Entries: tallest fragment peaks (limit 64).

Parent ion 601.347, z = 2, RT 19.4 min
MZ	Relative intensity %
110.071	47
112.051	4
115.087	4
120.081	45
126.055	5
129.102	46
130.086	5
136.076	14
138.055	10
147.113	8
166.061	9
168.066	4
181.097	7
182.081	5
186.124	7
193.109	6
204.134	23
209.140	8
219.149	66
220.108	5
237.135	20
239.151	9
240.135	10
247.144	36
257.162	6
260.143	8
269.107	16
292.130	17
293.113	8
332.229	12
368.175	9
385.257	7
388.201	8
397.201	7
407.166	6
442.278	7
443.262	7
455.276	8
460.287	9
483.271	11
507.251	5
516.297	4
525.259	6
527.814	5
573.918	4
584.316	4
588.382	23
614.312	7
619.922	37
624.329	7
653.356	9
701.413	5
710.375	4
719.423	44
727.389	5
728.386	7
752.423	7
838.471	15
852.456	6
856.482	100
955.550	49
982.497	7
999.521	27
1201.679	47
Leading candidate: FVVHMKQKGK, probability 0.99
Modifications: none
Chemical formula: C55H92N16O12S
Intensity explained: 68%
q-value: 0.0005
From protein: Protein S100-A10 (S100A10, P60903)
Location: 87-96
Protein's organism: Homo sapiens
Residues the ladder does not order: none
Ions assigned: 147.113 y1 | 204.134 y2 | 332.229 y3 | 460.287 y4 | 588.382 y5 | 719.423 y6 | 856.482 y7 | 955.550 y8 | 527.814 y9++ | 247.144 b2 | 483.271 b4 | 614.312 b5 | 129.102 y1-H2O | 130.086 y1-NH3 | 186.124 y2-H2O | 442.278 y4-H2O | 443.262 y4-NH3 | 852.456 b7-H2O | 219.149 a2 | 455.276 a4 | 209.140 internal VH-CO | 237.135 internal VH | 257.162 internal KQ | 260.143 internal MK | 269.107 internal HM | 368.175 internal VHM | 385.257 internal KQK | 388.201 internal MKQ | 397.201 internal HMK | 516.297 internal MKQK | 525.259 internal HMKQ | 110.071 imm H | 120.081 imm F

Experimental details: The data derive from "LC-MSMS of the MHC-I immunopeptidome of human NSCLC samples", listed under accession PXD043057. organism=Homo sapiens. The sample: material: lung tumor tissue; clinical group: non-small cell lung carcinoma; extract: MHC class I immunoprecipitation (W6/32), eluted peptides. The peptides were not produced by a protease digestion step. Mass spectrometer: orbitrap.